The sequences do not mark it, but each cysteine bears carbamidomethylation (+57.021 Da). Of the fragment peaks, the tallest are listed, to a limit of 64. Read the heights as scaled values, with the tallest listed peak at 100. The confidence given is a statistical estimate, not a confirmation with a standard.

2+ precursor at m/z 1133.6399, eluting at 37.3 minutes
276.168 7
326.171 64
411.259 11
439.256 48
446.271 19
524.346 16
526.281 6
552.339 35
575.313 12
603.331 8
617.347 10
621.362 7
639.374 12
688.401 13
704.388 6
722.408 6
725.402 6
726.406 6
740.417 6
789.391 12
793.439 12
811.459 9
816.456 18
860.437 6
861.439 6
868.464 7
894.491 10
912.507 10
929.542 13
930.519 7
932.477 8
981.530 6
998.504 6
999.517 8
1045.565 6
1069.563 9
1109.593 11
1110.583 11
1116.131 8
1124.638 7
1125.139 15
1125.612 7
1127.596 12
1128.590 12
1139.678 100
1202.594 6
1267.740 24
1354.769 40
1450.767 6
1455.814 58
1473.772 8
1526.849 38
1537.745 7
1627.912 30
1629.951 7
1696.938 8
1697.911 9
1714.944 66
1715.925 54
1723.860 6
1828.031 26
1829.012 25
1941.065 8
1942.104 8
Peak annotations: 276.17 is y_2; 446.27 is y_4; 575.31 is y_5; 688.40 is y_6; 816.46 is y_7; 929.54 is y_8; 1139.68 is y_10; 1267.74 is y_11; 1354.77 is y_12; 1455.81 is y_13; 1526.85 is y_14; 1627.91 is y_15; 1714.94 is y_16; 1828.03 is y_17; 326.17 is b_3; 439.26 is b_4; 552.34 is b_5; 639.37 is b_6; 740.42 is b_7; 811.46 is b_8; 912.51 is b_9; 1127.60 is b_11; 1696.94 is y_16-18; 1697.91 is y_16-17; 621.36 is b_6-18; 722.41 is b_7-18; 793.44 is b_8-18; 894.49 is b_9-18; 981.53 is b_10-18; 1109.59 is b_11-18; 1110.58 is b_11-17; 411.26 is a_4; 524.35 is a_5; 1124.64 is precursor-18^2; 1125.14 is precursor-17^2; 1128.59 is b_11 13C
Suggested sequence: PEVLLSTATSQPLLQLEGLTR
Certainty: very high
Modifications: none
Mass error: +3.2 ppm

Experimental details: Species of origin: Myxococcus xanthus. The sample: material: cells; treatment: biotin 100 µM and cephalexin 35 µg/ml; time: 4 h; medium: 1% CTT liquid medium; extract: streptavidin enrichment of biotinylated proteins, on-bead tryptic digest. The protease here was trypsin. Which instrument and fragmentation? Orbitrap Exploris 480 and HCD.